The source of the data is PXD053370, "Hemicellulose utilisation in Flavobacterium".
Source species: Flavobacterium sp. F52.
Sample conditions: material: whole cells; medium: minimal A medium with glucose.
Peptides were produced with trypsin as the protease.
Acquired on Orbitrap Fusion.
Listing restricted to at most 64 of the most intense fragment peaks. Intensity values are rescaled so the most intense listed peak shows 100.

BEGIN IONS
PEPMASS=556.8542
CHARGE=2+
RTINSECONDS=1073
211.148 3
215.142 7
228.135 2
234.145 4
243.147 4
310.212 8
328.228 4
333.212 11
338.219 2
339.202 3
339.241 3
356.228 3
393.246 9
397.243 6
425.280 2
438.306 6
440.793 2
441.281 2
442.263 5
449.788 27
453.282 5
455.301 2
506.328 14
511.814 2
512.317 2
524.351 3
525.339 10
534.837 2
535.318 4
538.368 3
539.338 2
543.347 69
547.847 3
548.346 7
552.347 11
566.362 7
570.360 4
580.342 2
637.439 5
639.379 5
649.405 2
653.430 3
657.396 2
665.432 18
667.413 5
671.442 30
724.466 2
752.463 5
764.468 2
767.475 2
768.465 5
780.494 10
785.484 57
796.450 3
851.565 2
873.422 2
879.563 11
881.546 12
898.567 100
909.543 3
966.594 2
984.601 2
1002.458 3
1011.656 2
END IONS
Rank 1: TILNKPIVSK (firm, 99%)
PTMs: none
Chemical formula: C51H93N13O14
Intensity explained: 80%
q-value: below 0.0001
Precursor neutral mass: 1111.694 Da
Residues the ladder does not order: none
Ions assigned: 234.145 [y2] | 333.212 [y3] | 543.347 [y5] | 671.442 [y6] | 785.484 [y7] | 393.246 [y7^2] | 898.567 [y8] | 449.788 [y8^2] | 1011.656 [y9] | 506.328 [y9^2] | 442.263 [b4] | 570.360 [b5] | 667.413 [b6] | 780.494 [b7] | 879.563 [b8] | 966.594 [b9] | 525.339 [y5-H2O] | 653.430 [y6-H2O] | 767.475 [y7-H2O] | 768.465 [y7-NH3] | 881.546 [y8-NH3] | 310.212 [b3-H2O] | 552.347 [b5-H2O] | 649.405 [b6-H2O] | 851.565 [a8] | 547.847 [parent-H2O^2] | 548.346 [parent-NH3^2] | 228.135 [internal-LN] | 339.241 [internal-KPI] | 356.228 [internal-LNK] | 397.243 [internal-PIVS] | 438.306 [internal-KPIV] | 453.282 [internal-LNKP]